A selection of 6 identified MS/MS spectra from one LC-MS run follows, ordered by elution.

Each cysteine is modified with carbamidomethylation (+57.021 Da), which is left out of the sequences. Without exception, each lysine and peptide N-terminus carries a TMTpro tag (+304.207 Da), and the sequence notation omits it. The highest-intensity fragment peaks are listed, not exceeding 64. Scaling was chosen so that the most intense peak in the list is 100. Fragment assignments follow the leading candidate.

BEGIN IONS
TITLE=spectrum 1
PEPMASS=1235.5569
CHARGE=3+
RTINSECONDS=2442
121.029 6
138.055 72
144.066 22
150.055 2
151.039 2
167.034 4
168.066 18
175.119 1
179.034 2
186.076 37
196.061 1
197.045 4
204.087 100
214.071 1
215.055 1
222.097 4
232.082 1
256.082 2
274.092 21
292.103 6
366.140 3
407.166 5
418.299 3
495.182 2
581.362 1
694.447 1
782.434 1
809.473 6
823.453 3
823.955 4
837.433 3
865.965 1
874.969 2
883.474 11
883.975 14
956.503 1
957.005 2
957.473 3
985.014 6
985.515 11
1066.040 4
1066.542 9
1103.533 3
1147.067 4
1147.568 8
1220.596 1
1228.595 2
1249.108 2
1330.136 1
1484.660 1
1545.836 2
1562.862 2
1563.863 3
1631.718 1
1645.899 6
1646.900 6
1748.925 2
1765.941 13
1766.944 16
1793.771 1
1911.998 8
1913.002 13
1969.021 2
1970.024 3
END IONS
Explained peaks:
ox HexNAc fragment: 138.055
ox HexNAc fragment: 144.066
ox HexNAc-2H2O: 168.066
y1: 175.119
ox HexNAc-H2O: 186.076
ox HexNAc: 204.087
ox NeuAc-H2O: 274.092
ox NeuAc: 292.103
ox HexHexNAc: 366.140
b1: 418.299
b2: 581.362
b3: 694.447
b4: 809.473
Y1^2+: 883.474
Y1^2+ 13C: 883.975
Y1+Fuc^2+: 956.503
Y1+Fuc^2+ 13C: 957.005
Y2^2+: 985.014
Y2^2+ 13C: 985.515
Y3^2+: 1066.040
Y3^2+ 13C: 1066.542
Y4^2+: 1147.067
Y4^2+ 13C: 1147.568
Y0: 1562.862
Y0 13C: 1563.863
Y1: 1765.941
Y1 13C: 1766.944
Y1+Fuc: 1911.998
Y1+Fuc 13C: 1913.002
Y2: 1969.021
Y2 13C: 1970.024
Assignment: LYLDHNN[Glycan:HexNAc6Hex3Fuc1NeuAc1]LTR
Chance of being right: 90%
Molecular formula: C146[13C]7H247N25[15N]2O77 | Protein: Fibromodulin (FMOD, Q06828)

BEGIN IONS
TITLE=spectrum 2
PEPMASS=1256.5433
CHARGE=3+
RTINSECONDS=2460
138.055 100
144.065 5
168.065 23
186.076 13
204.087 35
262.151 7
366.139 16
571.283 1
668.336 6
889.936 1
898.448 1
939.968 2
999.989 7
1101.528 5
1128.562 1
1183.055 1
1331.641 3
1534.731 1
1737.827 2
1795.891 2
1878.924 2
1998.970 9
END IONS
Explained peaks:
ox HexNAc fragment: 138.055
ox HexNAc fragment: 144.065
ox HexNAc-2H2O: 168.065
ox HexNAc-H2O: 186.076
ox HexNAc: 204.087
y2: 262.151
ox HexHexNAc: 366.139
y5: 571.283
y6: 668.336
Y0^2+: 898.448
Y1^2+: 999.989
y10: 1101.528
b7: 1128.562
Y0: 1795.891
Y1: 1998.970
Assignment: FENQTGFPPPDSR plus an N-glycan near 1972 Da; its composition is open
Chance of being right: 90%

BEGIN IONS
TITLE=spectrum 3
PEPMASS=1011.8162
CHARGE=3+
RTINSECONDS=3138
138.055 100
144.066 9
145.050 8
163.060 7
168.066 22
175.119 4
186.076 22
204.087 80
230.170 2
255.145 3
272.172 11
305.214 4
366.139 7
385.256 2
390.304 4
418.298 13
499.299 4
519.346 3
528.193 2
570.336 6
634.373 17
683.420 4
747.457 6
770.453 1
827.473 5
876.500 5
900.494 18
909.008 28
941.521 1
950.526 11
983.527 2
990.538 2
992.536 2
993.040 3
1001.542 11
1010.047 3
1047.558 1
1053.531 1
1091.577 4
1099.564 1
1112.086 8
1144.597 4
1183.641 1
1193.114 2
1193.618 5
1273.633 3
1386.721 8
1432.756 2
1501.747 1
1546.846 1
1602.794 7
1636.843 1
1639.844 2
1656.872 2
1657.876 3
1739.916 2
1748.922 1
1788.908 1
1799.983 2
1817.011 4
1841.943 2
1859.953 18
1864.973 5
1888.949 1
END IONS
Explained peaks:
ox HexNAc fragment: 138.055
ox HexNAc fragment: 144.066
ox HexNAc-2H2O: 168.066
y1: 175.119
ox HexNAc-H2O: 186.076
ox HexNAc: 204.087
y2-NH3: 255.145
y2: 272.172
intact tag: 305.214
ox HexHexNAc: 366.139
y3: 385.256
a1: 390.304
b1: 418.298
y4: 499.299
b2: 519.346
ox Hex2HexNAc: 528.193
y5: 570.336
b3: 634.373
y6: 683.420
b4: 747.457
y7: 770.453
y8: 827.473
b5: 876.500
Y0^2+: 909.008
y9: 941.521
b6: 990.538
b7: 1047.558
y10-NH3: 1053.531
Y2^2+: 1112.086
y11: 1183.641
Y3^2+: 1193.114
Y3^2+ 13C: 1193.618
b11: 1432.756
Y0: 1817.011
Assignment: ITDIEN[Glycan:HexNAc2Hex5]GSLANIPR
Chance of being right: 90%
Molecular formula: C118[13C]7H210N22[15N]2O61 | Protein: Asporin (ASPN, Q9BXN1)

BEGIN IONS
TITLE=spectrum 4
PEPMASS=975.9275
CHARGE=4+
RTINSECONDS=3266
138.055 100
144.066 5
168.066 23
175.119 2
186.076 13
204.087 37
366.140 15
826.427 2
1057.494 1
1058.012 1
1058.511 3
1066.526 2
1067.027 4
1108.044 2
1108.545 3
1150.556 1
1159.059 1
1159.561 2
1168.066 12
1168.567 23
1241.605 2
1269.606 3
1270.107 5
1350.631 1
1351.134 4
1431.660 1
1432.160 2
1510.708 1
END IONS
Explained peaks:
ox HexNAc fragment: 138.055
ox HexNAc fragment: 144.066
ox HexNAc-2H2O: 168.066
y1: 175.119
ox HexNAc-H2O: 186.076
ox HexNAc: 204.087
ox HexHexNAc: 366.140
b5: 826.427
b7: 1057.494
y9-NH3: 1058.511
Y0^2+: 1066.526
Y0^2+ 13C: 1067.027
Y1^2+: 1168.066
Y1^2+ 13C: 1168.567
b9: 1241.605
Y2^2+: 1269.606
Y2^2+ 13C: 1270.107
Y3^2+: 1350.631
Y3^2+ 13C: 1351.134
Y4^2+: 1431.660
Y4^2+ 13C: 1432.160
Assignment: GTFTDCALANMTEQIR plus an N-glycan near 1769 Da; its composition is open
Chance of being right: 90%

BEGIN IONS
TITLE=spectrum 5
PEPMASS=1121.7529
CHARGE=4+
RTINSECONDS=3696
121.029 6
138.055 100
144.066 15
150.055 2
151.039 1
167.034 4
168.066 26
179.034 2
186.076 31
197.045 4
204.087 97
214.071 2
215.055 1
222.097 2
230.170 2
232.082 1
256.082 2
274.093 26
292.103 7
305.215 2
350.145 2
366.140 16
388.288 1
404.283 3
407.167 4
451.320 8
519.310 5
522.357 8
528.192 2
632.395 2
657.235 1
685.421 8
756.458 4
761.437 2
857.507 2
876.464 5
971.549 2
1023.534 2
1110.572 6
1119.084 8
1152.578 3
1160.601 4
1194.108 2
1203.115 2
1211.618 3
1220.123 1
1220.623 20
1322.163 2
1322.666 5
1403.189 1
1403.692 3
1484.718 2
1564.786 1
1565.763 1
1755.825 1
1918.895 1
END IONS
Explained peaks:
ox HexNAc fragment: 138.055
ox HexNAc fragment: 144.066
ox HexNAc-2H2O: 168.066
ox HexNAc-H2O: 186.076
ox HexNAc: 204.087
ox NeuAc-H2O: 274.093
ox NeuAc: 292.103
intact tag: 305.215
ox HexHexNAc: 366.140
b1: 404.283
y1: 451.320
b2: 519.310
y2: 522.357
ox Hex2HexNAc: 528.192
b3: 632.395
ox HexHexNAcNeuAc: 657.235
y3: 685.421
y4: 756.458
b4: 761.437
y5: 857.507
b5: 876.464
y6: 971.549
b6: 1023.534
Y0^2+: 1119.084
b7: 1152.578
Y1^2+: 1220.623
Y2^2+: 1322.163
Y2^2+ 13C: 1322.666
Y3^2+: 1403.189
Y3^2+ 13C: 1403.692
Assignment: VDLEDFEN[Glycan:HexNAc5Hex4NeuAc2]NTAYAK at M+1
Chance of being right: 90%
Molecular formula: C173[13C]14H294N26[15N]4O94 | Protein: Microfibril-associated glycoprotein 4 (MFAP4, P55083)

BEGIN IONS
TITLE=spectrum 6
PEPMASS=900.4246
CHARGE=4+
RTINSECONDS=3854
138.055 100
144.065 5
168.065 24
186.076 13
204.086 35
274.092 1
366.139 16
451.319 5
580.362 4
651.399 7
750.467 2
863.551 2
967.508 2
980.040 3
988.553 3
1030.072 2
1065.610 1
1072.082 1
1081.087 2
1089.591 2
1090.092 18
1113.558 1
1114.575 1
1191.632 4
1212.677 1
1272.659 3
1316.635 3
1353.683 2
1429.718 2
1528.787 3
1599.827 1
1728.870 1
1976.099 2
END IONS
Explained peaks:
ox HexNAc fragment: 138.055
ox HexNAc fragment: 144.065
ox HexNAc-2H2O: 168.065
ox HexNAc-H2O: 186.076
ox HexNAc: 204.086
ox HexHexNAc: 366.139
y1: 451.319
y2: 580.362
y3: 651.399
y4: 750.467
y5: 863.551
Y0^2+: 988.553
y7: 1065.610
Y1^2+: 1090.092
b7: 1113.558
Y2^2+: 1191.632
y8: 1212.677
Y3^2+: 1272.659
Y4^2+: 1353.683
Y0: 1976.099
Assignment: N[Glycan:HexNAc4Hex5]MTLFSDLVAEK
Chance of being right: 90%
Molecular formula: C138[13C]14H250N20[15N]4O71S | Protein: Collagen alpha-2(VI) chain (COL6A2, P12110)

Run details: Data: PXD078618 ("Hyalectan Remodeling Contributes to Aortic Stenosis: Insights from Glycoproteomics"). The sample is from Homo sapiens. Conditions of this sample: material: aortic valve leaflet; extract: guanidine HCl extract, glycopeptide enriched (HILIC-Z); multiplexed groups: control valve, noncalcified and calcified regions of diseased valve, pooled reference. Cleaved with trypsin. Spectra were acquired by HCD fragmentation; the instrument was Orbitrap Ascend.